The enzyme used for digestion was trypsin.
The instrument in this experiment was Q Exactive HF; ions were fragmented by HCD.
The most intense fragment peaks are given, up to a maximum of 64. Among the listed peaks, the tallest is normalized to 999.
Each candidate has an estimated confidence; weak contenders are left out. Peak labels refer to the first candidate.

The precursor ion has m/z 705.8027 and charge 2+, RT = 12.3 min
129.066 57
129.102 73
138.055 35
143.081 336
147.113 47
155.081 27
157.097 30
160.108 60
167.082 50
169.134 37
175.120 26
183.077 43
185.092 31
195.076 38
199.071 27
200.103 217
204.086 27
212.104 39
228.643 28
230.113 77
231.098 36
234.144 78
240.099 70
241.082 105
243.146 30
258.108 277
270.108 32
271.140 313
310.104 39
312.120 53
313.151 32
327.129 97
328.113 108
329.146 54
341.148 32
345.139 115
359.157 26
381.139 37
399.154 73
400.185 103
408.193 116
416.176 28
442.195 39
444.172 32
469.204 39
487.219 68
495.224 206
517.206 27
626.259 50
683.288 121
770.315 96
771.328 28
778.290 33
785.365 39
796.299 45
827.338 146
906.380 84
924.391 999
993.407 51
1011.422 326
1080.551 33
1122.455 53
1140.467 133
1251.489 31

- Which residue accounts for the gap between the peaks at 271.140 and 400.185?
  The gap is 129.045, which matches glutamate (E), residue mass 129.043.

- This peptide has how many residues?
  Residues: 14.

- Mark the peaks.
  129.102  y(1)-H2O+
143.081  b(2)+
147.113  y(1)+
155.081  PG internal
157.097  SP-CO internal
167.082  SP-H2O internal
185.092  SP internal
200.103  AQ internal
230.113  QE-CO internal
234.144  y(2)+
240.099  QE-H2O internal
243.146  a(3)+
258.108  QE internal
271.140  b(3)+
327.129  QES-H2O internal
329.146  AQE internal
345.139  QES internal
400.185  b(4)+
408.193  y(3)+
416.176  AQES internal
442.195  QESP internal
469.204  b(5)-H2O+
487.219  b(5)+
495.224  y(4)+
517.206  PGSGMS internal
626.259  y(5)+
683.288  y(6)+
770.315  y(7)+
827.338  y(8)+
906.380  y(9)-H2O+
924.391  y(9)+
993.407  y(10)-H2O+
1011.422  y(10)+
1122.455  y(11)-H2O+
1140.467  y(11)+
1251.489  y(12)-NH3+

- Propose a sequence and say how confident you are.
  AAQESPGSGMSC(pam)SK
Reliability: 90%

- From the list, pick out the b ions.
  b2, b3, b4 and b5.